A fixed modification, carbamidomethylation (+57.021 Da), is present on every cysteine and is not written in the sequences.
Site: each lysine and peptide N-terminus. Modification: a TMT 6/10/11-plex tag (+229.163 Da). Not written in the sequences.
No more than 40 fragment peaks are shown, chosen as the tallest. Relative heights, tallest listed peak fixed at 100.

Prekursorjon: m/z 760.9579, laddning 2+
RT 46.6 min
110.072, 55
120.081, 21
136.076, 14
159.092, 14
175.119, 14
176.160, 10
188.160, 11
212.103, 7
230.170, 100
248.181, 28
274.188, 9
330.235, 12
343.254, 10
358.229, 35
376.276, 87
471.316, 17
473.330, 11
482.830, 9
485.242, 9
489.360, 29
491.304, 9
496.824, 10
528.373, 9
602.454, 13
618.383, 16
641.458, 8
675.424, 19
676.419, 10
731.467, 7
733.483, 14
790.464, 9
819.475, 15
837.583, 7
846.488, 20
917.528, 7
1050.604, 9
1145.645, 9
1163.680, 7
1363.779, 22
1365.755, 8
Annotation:
m/z 376.276: y1
m/z 491.304: y2
m/z 675.424: y4
m/z 1050.604: y7
m/z 1163.680: y8
m/z 358.229: b1
m/z 471.316: b2
m/z 618.383: b3
m/z 731.467: b4
m/z 846.488: b5
m/z 917.528: b6
m/z 1145.645: b8
m/z 330.235: a1
m/z 120.081: imm. F
m/z 230.170: intact tag
Candidates:
* QIFLDALDK - very high, 99%
Formula: C65[13C]8H119N13[15N]2O19; Calculated monoisotopic mass: 1519.9016 Da; Precursor mass error: -0.2 ppm; Share of listed intensity explained: 51%; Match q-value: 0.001; Source protein: Carbonic anhydrase 3 (CA3, P07451); Location: 157-165; Termini: one end was not made by the enzyme

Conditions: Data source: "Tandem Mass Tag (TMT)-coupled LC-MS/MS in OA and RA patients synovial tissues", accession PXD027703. The sample was taken from Homo sapiens. Sample conditions: run type: fraction series; material: synovial tissue; mixed groups: rheumatoid arthritis pools and osteoarthritis pools; extract: high pH reversed-phase peptide fraction. The peptides come from proteins digested with trypsin. Measured on Q Exactive (HCD).